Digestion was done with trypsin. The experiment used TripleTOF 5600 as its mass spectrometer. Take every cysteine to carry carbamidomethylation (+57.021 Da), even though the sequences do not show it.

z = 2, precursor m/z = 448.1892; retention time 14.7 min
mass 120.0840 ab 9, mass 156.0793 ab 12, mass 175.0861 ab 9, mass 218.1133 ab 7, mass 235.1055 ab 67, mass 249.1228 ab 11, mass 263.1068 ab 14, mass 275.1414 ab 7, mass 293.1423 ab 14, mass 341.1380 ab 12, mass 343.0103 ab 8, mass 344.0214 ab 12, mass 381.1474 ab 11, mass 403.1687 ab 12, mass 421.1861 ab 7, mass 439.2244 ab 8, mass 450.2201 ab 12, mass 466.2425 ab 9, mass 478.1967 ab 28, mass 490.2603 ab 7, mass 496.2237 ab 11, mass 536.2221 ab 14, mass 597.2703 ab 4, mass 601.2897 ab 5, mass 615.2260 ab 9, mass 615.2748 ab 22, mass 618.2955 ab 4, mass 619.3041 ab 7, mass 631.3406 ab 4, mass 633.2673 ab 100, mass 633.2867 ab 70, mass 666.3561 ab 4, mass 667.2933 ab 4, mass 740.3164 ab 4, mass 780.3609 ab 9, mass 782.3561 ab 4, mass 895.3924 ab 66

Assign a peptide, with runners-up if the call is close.
- DFPDQHH 0.85

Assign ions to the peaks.
y1 156.0793, a2 235.1055, b2 263.1068, y3 421.1861, y4 536.2221, y5-H2O 615.2748, y5 633.2673